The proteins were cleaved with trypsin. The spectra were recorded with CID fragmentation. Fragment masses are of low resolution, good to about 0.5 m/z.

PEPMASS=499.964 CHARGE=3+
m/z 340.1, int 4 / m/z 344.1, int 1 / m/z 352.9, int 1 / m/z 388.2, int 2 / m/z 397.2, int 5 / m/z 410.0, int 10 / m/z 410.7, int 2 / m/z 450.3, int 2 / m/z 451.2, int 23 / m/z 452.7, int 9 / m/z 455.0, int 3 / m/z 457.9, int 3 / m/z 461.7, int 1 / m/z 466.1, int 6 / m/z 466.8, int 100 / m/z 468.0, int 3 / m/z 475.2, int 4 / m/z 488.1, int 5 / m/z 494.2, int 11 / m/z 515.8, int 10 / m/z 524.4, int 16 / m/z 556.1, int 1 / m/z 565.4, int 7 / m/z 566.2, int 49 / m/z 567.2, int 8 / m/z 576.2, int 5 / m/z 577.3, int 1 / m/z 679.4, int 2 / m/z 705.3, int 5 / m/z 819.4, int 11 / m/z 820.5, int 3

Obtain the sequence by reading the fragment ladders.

The precursor ion (m/z 499.964, charge 3+) has a neutral mass of 1496.870 Da.

Here is the y series, read from the C-terminus and starting from water plus a proton (19.018):
y1 451.2: +432.2 = K(+304.21)
y2 566.2: +115.0 = D
y3 679.4: +113.2 = L/I
MH+ - last y ion: 818.5 = residues left unassigned

b series, N-terminal end first, starting from the mass of a proton (1.007):
b2 475.2: +474.2 = a mass that would fit A + V, or G + L/I, after taking off the terminal +304.21
b3 576.2: +101.0 = T
b4 705.3: +129.1 = E
b5 819.4: +114.1 = N
The whole peptide (MH+ - H2O) lies 660.5 above the last b ion, matching residues left unassigned

The steps fix <474.2>TENLDK[iTRAQ8plex], where a mass stands for residues that they leave open. Each L may be isoleucine.

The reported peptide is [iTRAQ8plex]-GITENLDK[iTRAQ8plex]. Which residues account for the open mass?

[iTRAQ8plex]-GI accounts for the 474.2 gap (calc. 474.311).
The peptide's calculated mass is 1496.866 Da.

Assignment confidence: near certain, 98%
Interpreted peaks:
340.1 → y3++
388.2 → y4-H2O++
397.2 → y4++
410.0 → b5++
451.2 → y1
452.7 → y5-H2O++
466.8 → b6++
475.2 → b2
494.2 → prec-H2O+++
524.4 → b7++
566.2 → y2
567.2 → y2 iso1
576.2 → b3
577.3 → b3 iso1
679.4 → y3
705.3 → b4
819.4 → b5
820.5 → b5 iso1